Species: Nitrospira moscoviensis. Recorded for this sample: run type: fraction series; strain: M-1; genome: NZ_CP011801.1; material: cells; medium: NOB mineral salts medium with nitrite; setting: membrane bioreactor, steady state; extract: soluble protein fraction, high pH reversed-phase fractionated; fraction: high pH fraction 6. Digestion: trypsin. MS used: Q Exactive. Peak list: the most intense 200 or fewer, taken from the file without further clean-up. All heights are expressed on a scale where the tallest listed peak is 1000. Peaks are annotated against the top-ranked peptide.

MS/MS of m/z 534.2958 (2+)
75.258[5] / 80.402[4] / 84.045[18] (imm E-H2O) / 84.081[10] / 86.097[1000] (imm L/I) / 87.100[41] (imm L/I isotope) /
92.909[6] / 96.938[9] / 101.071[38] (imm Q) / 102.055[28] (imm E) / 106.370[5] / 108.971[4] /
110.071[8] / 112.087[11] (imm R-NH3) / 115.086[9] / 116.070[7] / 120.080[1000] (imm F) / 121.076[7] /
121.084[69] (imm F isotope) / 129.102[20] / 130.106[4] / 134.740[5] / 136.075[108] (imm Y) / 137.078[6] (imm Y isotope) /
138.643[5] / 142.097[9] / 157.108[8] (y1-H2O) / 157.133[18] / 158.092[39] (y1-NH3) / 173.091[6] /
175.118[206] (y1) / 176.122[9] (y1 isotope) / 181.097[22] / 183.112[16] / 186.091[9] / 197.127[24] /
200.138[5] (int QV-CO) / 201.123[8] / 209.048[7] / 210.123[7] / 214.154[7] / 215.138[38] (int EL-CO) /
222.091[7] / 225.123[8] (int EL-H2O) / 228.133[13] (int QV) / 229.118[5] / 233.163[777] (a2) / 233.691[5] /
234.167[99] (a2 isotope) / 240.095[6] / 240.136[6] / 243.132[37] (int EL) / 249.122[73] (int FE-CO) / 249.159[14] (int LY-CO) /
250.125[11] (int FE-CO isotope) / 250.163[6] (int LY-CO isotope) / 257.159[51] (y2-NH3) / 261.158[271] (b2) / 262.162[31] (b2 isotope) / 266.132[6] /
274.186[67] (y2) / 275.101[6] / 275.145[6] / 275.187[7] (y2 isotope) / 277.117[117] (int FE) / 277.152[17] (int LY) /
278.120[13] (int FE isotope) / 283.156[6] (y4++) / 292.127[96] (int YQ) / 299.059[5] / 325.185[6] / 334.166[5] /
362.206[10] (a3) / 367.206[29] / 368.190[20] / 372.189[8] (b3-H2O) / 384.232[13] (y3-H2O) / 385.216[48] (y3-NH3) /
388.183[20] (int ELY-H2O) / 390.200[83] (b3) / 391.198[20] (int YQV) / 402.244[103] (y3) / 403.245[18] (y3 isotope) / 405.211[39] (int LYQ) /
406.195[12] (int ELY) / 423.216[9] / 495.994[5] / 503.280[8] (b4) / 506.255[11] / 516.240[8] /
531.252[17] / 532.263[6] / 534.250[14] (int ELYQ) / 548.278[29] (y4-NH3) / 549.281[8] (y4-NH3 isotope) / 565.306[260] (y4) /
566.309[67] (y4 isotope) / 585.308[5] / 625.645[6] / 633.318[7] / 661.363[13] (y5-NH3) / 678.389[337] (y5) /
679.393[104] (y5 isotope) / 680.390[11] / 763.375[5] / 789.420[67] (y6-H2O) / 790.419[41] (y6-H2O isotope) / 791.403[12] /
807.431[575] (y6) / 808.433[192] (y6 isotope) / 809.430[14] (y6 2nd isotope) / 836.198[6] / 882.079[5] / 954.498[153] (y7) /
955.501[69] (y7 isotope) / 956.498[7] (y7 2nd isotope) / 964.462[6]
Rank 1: LFELYQVR - 99%
Precursor mass error: -3.8 ppm
Share of listed intensity explained: 93%
Cleavages seen: 7 of 7
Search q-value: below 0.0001
Source protein: Uncharacterized protein (NITMOv2_2386, A0A0K2GCW2)
Location: 35-42
Taxon: Nitrospira moscoviensis
Observed mass: 1066.577 Da
Order not shown by the fragments: none